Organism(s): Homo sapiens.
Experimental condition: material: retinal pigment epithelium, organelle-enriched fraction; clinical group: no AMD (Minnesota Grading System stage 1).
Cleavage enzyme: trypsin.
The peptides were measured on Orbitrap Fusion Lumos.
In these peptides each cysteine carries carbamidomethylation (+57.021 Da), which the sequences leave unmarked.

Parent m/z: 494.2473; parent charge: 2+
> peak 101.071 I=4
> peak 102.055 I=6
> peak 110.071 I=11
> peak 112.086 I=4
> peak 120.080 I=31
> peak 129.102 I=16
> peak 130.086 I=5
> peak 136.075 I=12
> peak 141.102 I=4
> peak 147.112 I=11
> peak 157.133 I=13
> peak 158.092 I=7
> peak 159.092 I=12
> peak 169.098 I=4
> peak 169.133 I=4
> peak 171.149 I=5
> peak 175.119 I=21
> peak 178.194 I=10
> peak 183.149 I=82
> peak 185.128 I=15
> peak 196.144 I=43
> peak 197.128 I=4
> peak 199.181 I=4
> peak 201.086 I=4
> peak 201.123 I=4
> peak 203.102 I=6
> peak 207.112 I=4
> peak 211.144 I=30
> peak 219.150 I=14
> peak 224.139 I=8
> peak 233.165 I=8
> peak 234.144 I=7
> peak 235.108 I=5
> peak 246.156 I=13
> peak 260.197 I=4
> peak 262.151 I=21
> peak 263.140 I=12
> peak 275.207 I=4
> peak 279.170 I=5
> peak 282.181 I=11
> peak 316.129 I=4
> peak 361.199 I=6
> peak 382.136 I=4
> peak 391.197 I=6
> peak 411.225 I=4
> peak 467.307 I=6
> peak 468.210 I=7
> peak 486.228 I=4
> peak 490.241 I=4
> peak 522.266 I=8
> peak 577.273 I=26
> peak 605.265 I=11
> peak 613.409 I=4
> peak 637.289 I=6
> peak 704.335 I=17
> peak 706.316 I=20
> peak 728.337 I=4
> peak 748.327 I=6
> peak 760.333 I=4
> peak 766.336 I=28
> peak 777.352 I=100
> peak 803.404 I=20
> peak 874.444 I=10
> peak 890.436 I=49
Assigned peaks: 777.352 -> y(6), 183.149 -> a(2), 890.436 -> y(7), 211.144 -> b(2), 577.273 -> y(4), 175.119 -> y(1), 262.151 -> y(2), 706.316 -> y(5), 185.128 -> LA internal, 157.133 -> LA-28 internal, 159.092 -> immonium W, 282.181 -> b(3), 158.092 -> y(1)-17, 102.055 -> immonium E, 391.197 -> y(3), 411.225 -> b(4), 201.086 -> AE internal, 760.333 -> y(6)-17, 316.129 -> EW internal, 112.086 -> immonium R-17
Plausible peptides:
1) PLAEWESR (prob. 99%)
Elemental formula: C44H66N12O14
Monoisotopic mass: 986.4821 Da
Precursor mass error: -2.1 ppm
Intensity explained: 52%
Bond coverage: 7 of 7
Observed mass: 986.480 Da
Stretches of unproven order: none